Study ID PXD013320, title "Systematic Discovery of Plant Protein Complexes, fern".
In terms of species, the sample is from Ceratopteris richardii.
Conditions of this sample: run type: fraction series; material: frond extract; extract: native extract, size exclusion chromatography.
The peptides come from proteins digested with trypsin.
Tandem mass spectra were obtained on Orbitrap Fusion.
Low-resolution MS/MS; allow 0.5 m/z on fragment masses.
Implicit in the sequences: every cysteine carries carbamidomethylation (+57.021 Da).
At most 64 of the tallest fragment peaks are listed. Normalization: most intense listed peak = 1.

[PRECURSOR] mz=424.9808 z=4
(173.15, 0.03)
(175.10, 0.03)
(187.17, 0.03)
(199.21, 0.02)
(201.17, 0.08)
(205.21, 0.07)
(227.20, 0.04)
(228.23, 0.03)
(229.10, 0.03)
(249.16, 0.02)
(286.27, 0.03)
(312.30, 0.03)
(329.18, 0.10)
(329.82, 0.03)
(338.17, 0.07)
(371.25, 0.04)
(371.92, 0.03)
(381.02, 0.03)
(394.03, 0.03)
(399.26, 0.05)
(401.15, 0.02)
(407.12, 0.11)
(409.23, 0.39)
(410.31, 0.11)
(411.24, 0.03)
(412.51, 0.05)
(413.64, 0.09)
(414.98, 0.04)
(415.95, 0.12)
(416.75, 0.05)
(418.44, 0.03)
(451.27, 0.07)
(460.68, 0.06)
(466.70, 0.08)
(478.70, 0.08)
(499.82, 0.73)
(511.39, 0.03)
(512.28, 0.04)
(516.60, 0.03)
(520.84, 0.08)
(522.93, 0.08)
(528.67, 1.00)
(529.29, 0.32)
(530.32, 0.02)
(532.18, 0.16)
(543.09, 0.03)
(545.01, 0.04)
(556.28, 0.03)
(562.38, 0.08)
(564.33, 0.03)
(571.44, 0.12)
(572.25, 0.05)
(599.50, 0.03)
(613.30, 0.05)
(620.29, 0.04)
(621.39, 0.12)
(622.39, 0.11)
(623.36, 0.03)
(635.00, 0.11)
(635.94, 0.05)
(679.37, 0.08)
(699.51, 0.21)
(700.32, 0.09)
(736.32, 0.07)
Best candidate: ISVEALKPSDTFPHR
Est. probability: 99%
Other candidates: none
Bond coverage: 10 of 14
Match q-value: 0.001
Measured neutral mass: 1695.894 Da
Peaks accounted for: 173.15 [a2]; 175.10 [y1]; 201.17 [b2]; 312.30 [y2]; 329.18 [y5²⁺]; 409.23 [y3]; 410.31 [y3+i]; 466.70 [y12³⁺]; 499.82 [y13³⁺]; 528.67 [y14³⁺]; 556.28 [y4]; 562.38 [b11-H2O²⁺]; 571.44 [b11²⁺]; 613.30 [b6]; 635.00 [y11²⁺]; 699.51 [y12²⁺]